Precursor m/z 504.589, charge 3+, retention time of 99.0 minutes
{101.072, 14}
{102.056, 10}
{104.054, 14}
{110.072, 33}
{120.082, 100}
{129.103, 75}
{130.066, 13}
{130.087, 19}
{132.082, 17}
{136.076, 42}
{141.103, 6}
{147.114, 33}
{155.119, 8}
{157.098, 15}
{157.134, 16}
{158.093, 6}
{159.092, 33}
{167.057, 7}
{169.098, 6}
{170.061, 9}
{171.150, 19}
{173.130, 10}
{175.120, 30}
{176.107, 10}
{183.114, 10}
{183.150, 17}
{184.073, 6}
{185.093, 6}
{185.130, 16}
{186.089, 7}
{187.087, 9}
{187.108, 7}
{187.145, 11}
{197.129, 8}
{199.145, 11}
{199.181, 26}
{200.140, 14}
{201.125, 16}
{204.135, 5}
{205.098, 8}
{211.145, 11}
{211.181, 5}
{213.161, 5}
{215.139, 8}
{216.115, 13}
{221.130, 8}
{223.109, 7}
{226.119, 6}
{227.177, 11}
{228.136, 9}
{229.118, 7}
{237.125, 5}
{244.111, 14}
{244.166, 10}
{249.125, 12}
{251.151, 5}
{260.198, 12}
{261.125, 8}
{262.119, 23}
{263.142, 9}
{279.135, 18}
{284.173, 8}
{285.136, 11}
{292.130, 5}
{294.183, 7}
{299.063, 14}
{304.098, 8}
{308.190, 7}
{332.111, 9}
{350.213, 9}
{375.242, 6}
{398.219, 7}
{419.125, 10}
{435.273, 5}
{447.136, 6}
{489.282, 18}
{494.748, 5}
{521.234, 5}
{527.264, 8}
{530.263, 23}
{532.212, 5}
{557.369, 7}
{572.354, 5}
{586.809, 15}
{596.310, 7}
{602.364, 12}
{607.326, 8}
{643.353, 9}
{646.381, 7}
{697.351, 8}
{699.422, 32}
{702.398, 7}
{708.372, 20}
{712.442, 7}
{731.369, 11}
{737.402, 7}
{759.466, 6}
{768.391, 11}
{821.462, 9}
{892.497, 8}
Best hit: IN[+0.9840]GMDVLATYQASK (confidence 75%)
Fragment assignments: 147.114 y1 +K; 596.310 y5; 697.351 y6 +T; 768.391 y7 +A; 229.118 b2 +IN[+0.9840]; 532.212 b5 +GMD; 129.103 y1-H2O; 130.087 y1-NH3; 201.125 a2; 101.072 Q immonium; 104.054 M immonium; 136.076 Y immonium

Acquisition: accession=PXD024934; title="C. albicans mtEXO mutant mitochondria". Material from Candida albicans was analysed. Sample conditions: material: isolated mitochondria; extract: FASP trypsin digest. The enzyme used for digestion was trypsin. Instrument: LTQ Orbitrap Elite (fragmentation by HCD).